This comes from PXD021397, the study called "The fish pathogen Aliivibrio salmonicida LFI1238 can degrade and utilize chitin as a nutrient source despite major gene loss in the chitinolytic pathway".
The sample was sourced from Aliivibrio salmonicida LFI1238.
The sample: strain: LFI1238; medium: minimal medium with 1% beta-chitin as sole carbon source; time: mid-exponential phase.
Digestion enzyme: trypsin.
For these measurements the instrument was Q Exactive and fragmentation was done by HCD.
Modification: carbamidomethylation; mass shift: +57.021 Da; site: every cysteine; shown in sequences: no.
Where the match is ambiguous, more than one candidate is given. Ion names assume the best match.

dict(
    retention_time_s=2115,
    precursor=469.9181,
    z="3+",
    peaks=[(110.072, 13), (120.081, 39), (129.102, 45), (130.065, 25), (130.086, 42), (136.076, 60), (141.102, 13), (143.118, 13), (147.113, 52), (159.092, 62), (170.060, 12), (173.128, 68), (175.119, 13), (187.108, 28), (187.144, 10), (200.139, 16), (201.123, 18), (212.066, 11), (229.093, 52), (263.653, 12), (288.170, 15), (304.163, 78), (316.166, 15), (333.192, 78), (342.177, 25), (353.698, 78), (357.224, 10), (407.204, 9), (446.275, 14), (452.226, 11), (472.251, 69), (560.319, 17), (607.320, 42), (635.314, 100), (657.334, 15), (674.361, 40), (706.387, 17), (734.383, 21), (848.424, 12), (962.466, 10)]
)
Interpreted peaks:
mz,ion
129.102,y1-H2O
130.086,y1-NH3
136.076,Imm-Y
147.113,y1
159.092,Imm-W
173.128,a2
201.123,b2
229.093,internal-NN
316.166,y2-NH3
333.192,y2
342.177,internal-NNI
357.224,b3
446.275,y3
472.251,b4
560.319,y4
607.320,a5
635.314,b5
657.334,y5-NH3
674.361,y5
706.387,a6
734.383,b6
848.424,b7
962.466,b8
Likeliest peptide: SIRDYVNNIWK, probability 99%
Mods: none | Mass error: +1.3 ppm | Intensity explained: 69% | Protein: Alpha-1,4 glucan phosphorylase (malP, B6EQ29) | Residues: 801-811 | Stretches of unproven order: S1-I2